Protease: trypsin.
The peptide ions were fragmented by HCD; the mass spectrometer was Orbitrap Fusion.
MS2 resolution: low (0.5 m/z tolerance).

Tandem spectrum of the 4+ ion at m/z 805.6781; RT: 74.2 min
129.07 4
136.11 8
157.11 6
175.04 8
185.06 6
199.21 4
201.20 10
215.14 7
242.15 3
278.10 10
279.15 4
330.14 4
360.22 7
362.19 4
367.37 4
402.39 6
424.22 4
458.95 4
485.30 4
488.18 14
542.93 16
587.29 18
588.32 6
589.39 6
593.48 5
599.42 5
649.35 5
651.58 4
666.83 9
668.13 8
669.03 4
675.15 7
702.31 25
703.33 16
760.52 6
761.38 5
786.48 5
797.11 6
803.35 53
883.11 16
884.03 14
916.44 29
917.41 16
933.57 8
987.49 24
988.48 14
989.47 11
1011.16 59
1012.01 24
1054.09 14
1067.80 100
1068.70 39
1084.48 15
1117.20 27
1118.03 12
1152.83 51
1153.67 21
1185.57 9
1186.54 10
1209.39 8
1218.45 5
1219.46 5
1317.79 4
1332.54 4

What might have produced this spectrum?
1. EAIYRQLDQTTQRFNVGLVAITDVQNAR, confident

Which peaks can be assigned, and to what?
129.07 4 none
136.11 8 Y immonium
157.11 6 y1-18
175.04 8 y1
185.06 6 none
199.21 4 none
201.20 10 b2
215.14 7 none
242.15 3 none
278.10 10 none
279.15 4 none
330.14 4 none
360.22 7 y3
362.19 4 none
367.37 4 none
402.39 6 y7^2
424.22 4 none
458.95 4 y8^2
485.30 4 none
488.18 14 y4
542.93 16 none
587.29 18 y5
588.32 6 y5 M+1
589.39 6 none
593.48 5 none
599.42 5 none
649.35 5 none
651.58 4 none
666.83 9 none
668.13 8 none
669.03 4 none
675.15 7 none
702.31 25 y6
703.33 16 none
760.52 6 none
761.38 5 b6
786.48 5 none
797.11 6 none
803.35 53 y7
883.11 16 none
884.03 14 none
916.44 29 y8
917.41 16 y8 M+1
933.57 8 none
987.49 24 y9
988.48 14 y9 M+1
989.47 11 none
1011.16 59 b17^2
1012.01 24 none
1054.09 14 none
1067.80 100 b18^2
1068.70 39 none
1084.48 15 none
1117.20 27 b19^2
1118.03 12 none
1152.83 51 b20^2
1153.67 21 none
1185.57 9 none
1186.54 10 none
1209.39 8 b21^2
1218.45 5 b10
1219.46 5 b10 M+1
1317.79 4 none
1332.54 4 none

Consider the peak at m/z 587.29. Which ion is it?
m/z 587.29 is identified as y5, representing the last 5 residues (VQNAR), charge 1+.

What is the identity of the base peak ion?
Peak at m/z 1067.80, assigned b18^2: the first 18 residues (EAIYRQLDQTTQRFNVGL), charge 2+.